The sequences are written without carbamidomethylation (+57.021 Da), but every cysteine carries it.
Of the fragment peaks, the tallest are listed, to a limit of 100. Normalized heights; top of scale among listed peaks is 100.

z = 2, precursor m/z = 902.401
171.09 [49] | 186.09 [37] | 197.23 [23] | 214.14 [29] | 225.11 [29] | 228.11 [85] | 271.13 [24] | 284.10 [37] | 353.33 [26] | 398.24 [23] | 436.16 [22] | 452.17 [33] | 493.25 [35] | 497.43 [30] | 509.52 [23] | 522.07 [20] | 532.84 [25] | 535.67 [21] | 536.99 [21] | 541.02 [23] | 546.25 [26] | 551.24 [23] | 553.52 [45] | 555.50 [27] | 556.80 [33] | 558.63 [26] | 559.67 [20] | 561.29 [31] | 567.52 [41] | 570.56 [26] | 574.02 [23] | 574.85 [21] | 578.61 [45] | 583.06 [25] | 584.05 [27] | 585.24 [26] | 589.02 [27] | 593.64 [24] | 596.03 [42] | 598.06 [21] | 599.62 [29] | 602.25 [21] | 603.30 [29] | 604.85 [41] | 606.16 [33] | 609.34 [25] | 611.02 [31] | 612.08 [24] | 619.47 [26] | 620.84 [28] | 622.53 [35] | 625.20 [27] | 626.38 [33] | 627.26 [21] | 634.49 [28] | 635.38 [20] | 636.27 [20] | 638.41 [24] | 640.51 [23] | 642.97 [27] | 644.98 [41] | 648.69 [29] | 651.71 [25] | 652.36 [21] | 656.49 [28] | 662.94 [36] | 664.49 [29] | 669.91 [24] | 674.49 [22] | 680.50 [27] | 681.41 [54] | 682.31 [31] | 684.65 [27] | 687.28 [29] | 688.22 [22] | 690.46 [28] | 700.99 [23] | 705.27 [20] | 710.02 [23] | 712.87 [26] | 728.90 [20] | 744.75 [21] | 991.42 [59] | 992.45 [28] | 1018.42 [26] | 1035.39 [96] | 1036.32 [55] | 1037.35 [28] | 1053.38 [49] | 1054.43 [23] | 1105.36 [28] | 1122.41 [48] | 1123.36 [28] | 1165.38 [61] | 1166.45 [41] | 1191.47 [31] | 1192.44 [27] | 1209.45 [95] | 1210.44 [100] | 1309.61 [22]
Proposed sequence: GLLNVSS(ph)PSTSGMGSSSR
P(correct): 0.40
Runners-up: GLLNVSSPSTS(ph)GMGSSSR (prob. 0.30); GLLNVSSPST(ph)SGMGSSSR (prob. 0.15); GLLNVSSPS(ph)TSGMGSSSR (prob. 0.10)
From protein: Protein REVEILLE 8 (RVE8, Q8RWU3)
Residues: 176-193
Measured neutral mass: 1802.787 Da
Fragment ions, taking the likeliest candidate: 436.16: y4, 493.25: y5 +G, 681.41: y7 +GM, 1053.38: y11, 611.02: y12 2+ +S(ph), 171.09: b2 +GL, 284.10: b3 +L, 398.24: b4 +N, 497.43: b5 +V, 1122.41: y12-H3PO4, 1209.45: y13-H3PO4, 1018.42: b10-H2O, 1105.36: b11-H2O, 682.31: y7 13C, 1054.43: y11 13C

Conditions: The sample was obtained from Arabidopsis thaliana. Affinity purification-mass spectrometry was used to find time-of-day-specific protein interactors of the Arabidopsis circadian clock proteins RVE8, LNK1 and LNK2. HFC-tagged baits were purified from 10-day-old seedlings harvested at ZT5 and ZT9 under 12 h light:12 h dark cycles. YFP-COR27 and GFP-COR28 were also purified at ZT9. The sample: material: seedlings; medium: half-strength Murashige and Skoog agar with 1% sucrose; setting: 12 h light:12 h dark, 22 °C; treatment: RVE8-HFC bait; genotype: RVE8p::RVE8-HFC in rve8-1 mutant; time: ZT9. Mass spectrometer used: Orbitrap Fusion Lumos. MS2 resolution: low (0.5 m/z tolerance).